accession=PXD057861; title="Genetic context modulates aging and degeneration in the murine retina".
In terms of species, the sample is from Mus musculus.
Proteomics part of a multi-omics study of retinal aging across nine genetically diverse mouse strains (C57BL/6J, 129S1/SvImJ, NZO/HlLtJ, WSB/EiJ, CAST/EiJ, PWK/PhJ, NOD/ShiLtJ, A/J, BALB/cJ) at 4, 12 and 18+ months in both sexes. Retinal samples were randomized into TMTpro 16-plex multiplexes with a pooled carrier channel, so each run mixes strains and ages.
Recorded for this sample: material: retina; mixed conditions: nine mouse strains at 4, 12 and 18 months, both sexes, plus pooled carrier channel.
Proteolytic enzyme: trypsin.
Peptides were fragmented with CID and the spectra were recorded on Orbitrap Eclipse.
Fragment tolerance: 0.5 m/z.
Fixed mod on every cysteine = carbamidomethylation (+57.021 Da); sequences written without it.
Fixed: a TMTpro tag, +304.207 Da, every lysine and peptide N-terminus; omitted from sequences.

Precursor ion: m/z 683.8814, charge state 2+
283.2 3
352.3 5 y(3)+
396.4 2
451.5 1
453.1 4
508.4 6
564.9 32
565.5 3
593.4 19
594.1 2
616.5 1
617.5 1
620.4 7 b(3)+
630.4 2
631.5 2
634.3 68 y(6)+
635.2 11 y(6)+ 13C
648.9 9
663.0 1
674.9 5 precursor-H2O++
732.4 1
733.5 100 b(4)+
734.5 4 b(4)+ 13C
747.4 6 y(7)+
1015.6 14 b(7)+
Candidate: TDVLPGQLGY
Certainty: 0.85
Lower-ranked matches: none of these (confidence 0.15)
Modified residues: only the fixed ones
Formula: C56[13C]7H100N12[15N]2O19
Share of listed intensity explained: 71%
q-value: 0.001
Protein: Retinol-binding protein 3 (Rbp3, P49194)
Protein positions: 734-743
Species: Mus musculus
Stretches of unproven order: T1-V3, P5-Q7, L8-Y10